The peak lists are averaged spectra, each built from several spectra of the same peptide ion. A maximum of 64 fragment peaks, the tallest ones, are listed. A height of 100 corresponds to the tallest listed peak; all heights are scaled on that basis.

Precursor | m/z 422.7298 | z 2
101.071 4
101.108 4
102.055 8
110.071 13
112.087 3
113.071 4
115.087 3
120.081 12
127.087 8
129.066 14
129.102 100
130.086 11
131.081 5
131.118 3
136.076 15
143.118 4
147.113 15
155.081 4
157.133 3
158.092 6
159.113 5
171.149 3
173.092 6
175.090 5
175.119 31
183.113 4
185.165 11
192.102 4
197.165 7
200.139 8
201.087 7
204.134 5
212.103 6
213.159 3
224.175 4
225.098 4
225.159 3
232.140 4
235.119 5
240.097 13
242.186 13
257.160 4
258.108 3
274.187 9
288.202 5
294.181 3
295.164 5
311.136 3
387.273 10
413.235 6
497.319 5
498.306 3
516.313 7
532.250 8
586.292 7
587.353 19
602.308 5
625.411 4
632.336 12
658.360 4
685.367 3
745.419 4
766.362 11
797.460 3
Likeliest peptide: EQAEIVR (confidence 99%)
Modifications: none
Monoisotopic mass: 843.4450 Da
Peak assignments: [(175.119, "y1 +R"), (274.187, "y2 +V"), (387.273, "y3 +I"), (516.313, "y4 +E"), (587.353, "y5 +A"), (294.181, "y5²⁺"), (258.108, "b2 +EQ"), (158.092, "y1-NH3"), (257.160, "y2-NH3"), (498.306, "y4-H2O"), (240.097, "b2-H2O"), (311.136, "b3-H2O"), (102.055, "a1"), (413.235, "int. AEIV"), (101.071, "immonium Q"), (112.087, "immonium R-NH3")]

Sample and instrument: Sample organism: Escherichia coli. Spectra were acquired by HCD fragmentation.